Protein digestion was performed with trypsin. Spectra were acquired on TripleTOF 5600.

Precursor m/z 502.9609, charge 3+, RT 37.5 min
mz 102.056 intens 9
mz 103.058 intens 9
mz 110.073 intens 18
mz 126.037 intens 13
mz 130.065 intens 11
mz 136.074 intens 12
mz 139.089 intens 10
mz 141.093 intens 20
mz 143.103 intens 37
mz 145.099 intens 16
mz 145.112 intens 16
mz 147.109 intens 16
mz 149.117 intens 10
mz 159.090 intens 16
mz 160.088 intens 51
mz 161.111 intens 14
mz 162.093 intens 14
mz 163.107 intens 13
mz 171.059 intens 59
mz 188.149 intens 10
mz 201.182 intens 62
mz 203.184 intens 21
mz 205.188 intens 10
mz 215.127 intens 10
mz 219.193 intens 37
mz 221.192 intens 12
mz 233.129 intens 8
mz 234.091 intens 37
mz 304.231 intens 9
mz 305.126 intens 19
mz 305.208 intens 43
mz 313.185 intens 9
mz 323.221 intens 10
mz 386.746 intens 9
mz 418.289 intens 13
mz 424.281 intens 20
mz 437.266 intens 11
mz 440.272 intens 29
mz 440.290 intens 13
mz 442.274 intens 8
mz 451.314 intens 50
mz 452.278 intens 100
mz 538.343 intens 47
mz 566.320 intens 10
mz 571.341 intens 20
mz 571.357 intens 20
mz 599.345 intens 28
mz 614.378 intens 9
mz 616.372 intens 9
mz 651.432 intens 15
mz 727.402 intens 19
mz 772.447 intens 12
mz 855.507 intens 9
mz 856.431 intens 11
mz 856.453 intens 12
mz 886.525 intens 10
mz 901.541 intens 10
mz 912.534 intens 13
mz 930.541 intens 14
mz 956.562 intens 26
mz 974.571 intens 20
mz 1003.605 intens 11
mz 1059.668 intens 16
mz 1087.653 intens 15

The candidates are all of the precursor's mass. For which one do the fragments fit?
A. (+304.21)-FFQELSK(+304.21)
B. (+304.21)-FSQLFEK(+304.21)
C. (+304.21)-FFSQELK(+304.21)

A
Matched b and y ions: 7 for A, 2 for B and 3 for C.

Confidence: very strong, 99%
What each peak is: [(102.056, "imm. E"), (305.208, "intact tag"), (424.281, "a1"), (451.314, "y1"), (452.278, "b1"), (538.343, "y2"), (571.357, "a2"), (599.345, "b2"), (651.432, "y3"), (727.402, "b3"), (856.453, "b4")]